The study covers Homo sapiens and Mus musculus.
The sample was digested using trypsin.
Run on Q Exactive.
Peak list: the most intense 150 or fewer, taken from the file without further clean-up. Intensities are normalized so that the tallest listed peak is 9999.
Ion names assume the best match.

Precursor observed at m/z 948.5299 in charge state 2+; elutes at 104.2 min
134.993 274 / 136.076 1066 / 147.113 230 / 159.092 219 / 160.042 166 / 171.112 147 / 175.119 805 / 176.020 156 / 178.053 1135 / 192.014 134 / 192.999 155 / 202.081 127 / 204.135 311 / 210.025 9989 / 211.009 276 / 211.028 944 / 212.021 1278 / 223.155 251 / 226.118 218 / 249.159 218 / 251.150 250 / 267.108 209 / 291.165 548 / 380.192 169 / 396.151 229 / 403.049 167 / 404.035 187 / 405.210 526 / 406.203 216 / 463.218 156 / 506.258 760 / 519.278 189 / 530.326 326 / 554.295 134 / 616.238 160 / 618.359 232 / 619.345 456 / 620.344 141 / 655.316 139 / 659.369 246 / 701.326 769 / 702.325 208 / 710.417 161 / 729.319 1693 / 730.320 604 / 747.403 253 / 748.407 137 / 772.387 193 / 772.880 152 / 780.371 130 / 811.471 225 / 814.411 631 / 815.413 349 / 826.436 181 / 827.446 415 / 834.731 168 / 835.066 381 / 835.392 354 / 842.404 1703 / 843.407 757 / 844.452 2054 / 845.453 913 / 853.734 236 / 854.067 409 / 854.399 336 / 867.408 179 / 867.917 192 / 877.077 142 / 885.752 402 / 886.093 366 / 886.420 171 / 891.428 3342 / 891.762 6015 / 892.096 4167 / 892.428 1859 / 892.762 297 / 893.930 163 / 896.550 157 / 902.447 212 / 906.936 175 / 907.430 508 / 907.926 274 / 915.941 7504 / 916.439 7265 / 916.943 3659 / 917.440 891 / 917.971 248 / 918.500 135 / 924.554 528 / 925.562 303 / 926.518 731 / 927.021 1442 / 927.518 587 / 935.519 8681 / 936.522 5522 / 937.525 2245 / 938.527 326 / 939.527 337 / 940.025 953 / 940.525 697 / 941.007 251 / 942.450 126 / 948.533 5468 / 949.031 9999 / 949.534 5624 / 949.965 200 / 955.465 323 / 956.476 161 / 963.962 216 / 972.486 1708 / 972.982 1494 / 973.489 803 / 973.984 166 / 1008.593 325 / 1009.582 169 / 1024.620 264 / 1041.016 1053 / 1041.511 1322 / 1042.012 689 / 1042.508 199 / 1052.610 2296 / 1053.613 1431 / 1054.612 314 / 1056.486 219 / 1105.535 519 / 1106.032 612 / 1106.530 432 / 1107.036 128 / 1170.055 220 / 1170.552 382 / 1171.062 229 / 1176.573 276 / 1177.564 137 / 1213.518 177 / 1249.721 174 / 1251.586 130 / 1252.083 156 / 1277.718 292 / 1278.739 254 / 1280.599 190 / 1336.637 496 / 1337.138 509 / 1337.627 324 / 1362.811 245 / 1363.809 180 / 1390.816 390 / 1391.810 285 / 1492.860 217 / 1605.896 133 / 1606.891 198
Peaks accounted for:
147.113 y1+
204.135 y2+
291.165 y3+
405.210 y4+
506.258 y5+
619.345 y6+
747.403 y8+
844.452 y9+
710.417 b6+
811.471 b7+
924.554 b8+
1052.610 b9+
1277.718 b12+
1390.816 b13+
1605.896 b15+
826.436 y9-H2O+
171.112 a2+
1024.620 a9+
1249.721 a12+
1362.811 a13+
939.527 p-H2O++
940.025 p-NH3++
948.533 p++
620.344 y6+ M+1
748.407 y8+ M+1
845.453 y9+ M+1
925.562 b8+ M+1
940.525 p-NH3++ M+1
949.031 p++ M+1
949.534 p++ M+2
1053.613 b9+ M+1
1054.612 b9+ M+2
1363.809 a13+ M+1
1391.810 b13+ M+1
1606.891 b15+ M+1
Proposed peptide: TPLRELTLQPGALTNSGK (prob. 0.90)
Mods: none; Matched intensity: 27%; Bonds covered: 11 of 17; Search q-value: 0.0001; Protein match: Sperm-associated antigen 5 (SPAG5, Q96R06); Residues: 24-41